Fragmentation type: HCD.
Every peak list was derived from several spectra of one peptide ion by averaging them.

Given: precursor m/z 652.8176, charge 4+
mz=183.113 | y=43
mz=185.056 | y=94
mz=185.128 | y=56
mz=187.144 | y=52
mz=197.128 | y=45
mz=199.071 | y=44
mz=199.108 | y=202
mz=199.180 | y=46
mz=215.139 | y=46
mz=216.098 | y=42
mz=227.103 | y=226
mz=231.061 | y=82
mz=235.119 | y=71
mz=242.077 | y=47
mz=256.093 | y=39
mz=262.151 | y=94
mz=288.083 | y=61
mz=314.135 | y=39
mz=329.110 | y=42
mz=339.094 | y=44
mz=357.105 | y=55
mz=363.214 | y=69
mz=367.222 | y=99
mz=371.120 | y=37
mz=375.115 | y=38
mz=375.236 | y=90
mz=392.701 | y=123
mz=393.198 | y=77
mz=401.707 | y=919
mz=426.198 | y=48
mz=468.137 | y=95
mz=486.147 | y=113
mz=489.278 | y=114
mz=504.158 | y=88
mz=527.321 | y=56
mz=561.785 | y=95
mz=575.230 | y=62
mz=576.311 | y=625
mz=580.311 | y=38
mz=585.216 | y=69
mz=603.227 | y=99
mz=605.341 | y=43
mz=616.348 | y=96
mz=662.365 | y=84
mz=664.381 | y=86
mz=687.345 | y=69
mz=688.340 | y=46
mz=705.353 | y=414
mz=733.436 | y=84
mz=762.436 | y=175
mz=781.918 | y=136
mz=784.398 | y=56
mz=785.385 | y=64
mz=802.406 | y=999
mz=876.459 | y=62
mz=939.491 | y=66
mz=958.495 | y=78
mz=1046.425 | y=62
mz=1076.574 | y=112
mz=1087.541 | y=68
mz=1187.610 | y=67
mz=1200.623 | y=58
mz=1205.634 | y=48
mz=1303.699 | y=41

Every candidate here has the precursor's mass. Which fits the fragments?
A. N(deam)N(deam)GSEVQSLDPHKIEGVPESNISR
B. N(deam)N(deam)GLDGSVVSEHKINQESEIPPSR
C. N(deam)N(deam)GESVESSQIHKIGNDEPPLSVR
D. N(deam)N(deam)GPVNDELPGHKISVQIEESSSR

Answer: A (N(deam)N(deam)GSEVQSLDPHKIEGVPESNISR).

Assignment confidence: confident
Peak annotations: 262.151 -> y2; 375.236 -> y3; 489.278 -> y4; 576.311 -> y5; 705.353 -> y6; 802.406 -> y7; 401.707 -> y7^2+; 958.495 -> y9; 1087.541 -> y10; 1200.623 -> y11; 781.918 -> y14^2+; 939.491 -> y17^2+; 231.061 -> b2; 288.083 -> b3; 375.115 -> b4; 504.158 -> b5; 603.227 -> b6; 1046.425 -> b10; 687.345 -> y6-18; 784.398 -> y7-18; 785.385 -> y7-17; 392.701 -> y7-18^2+; 393.198 -> y7-17^2+; 357.105 -> b4-18; 486.147 -> b5-18; 585.216 -> b6-18; 575.230 -> a6; 197.128 -> int. VP; 199.108 -> int. PE-28; 216.098 -> int. QS; 227.103 -> int. PE; 235.119 -> int. PH; 314.135 -> int. PES; 363.214 -> int. PHK; 605.341 -> int. PHKIE; 662.365 -> int. PHKIEG; 688.340 -> y6-18 iso1